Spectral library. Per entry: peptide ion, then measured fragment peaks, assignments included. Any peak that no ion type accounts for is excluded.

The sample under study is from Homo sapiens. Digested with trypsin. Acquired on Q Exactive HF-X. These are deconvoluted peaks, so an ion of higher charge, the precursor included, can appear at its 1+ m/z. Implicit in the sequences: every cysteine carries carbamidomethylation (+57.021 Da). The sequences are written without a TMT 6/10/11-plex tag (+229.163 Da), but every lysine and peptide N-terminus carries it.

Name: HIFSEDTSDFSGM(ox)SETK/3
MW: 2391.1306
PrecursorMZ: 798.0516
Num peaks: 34
104.053 9 M immonium
110.071 15 H immonium
120.081 82 F immonium
171.076 7 internal-TS-H2O
189.087 9 internal-TS
205.064 7 internal-GM(ox)
217.082 16 internal-SE
230.170 60 intact tag
235.108 11 internal-FS
367.229 51 b1
376.276 59 y1
477.324 76 y2
480.314 62 b2
588.357 7 y3-H2O
606.367 37 y3
627.382 47 b3
675.388 20 y4-H2O
693.399 93 y4
696.403 8 b4-H2O
714.414 24 b4
776.436 11 y5-CH4SO
825.448 13 b5-H2O
833.457 38 y6-CH4SO
843.457 35 b5
897.454 13 y6
920.490 32 y7-CH4SO
958.484 96 b6
984.487 11 y7
1041.517 23 b7-H2O
1059.531 25 b7
1128.553 11 b8-H2O
1146.562 9 b8
1243.580 36 b9-H2O
1261.590 100 b9
How sure: 99%

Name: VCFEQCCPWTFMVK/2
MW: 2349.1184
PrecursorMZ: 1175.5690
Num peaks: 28
133.043 11 C(cam) immonium
249.123 5 internal-TF
256.145 12 internal-PW-CO
284.140 10 internal-PW
301.249 25 a1
329.244 23 b1
367.176 12 internal-PWT-H2O
376.281 100 y1
385.188 8 internal-PWT
461.279 14 a2
475.349 36 y2
489.273 38 b2
606.388 32 y3
608.347 14 a3
636.341 17 b3
737.390 14 a4
753.456 34 y4
765.384 55 b4
854.503 33 y5
865.445 5 a5
893.443 48 b5
1025.474 5 a6
1040.590 4 y6
1053.472 36 b6
1137.635 49 y7
1185.506 28 a7
1213.504 43 b7
2350.131 73 p
How sure: 99%

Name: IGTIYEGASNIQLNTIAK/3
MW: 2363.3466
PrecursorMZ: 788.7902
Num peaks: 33
101.071 16 Q immonium
102.055 5 E immonium
136.076 14 Y immonium
198.087 5 internal-NT-H2O
200.139 5 internal-NI-CO
202.082 6 internal-SN
216.098 5 internal-NT
228.134 5 internal-NI
230.170 100 intact tag
242.150 5 internal-IQ
293.113 5 internal-YE
315.259 9 a1
343.254 21 b1
350.134 4 internal-YEG
376.275 37 y1
447.313 53 y2
501.323 9 b3
560.397 17 y3
614.407 28 b4
661.444 11 y4
758.459 4 y5-NH3
775.488 15 y5
777.470 21 b5
888.570 8 y6
906.512 23 b6
963.534 31 b7
1016.626 5 y7
1034.571 13 b8
1103.593 7 b9-H2O
1121.601 8 b9
1217.633 5 b10-H2O
1235.644 16 b10
1348.731 12 b11
How sure: 99%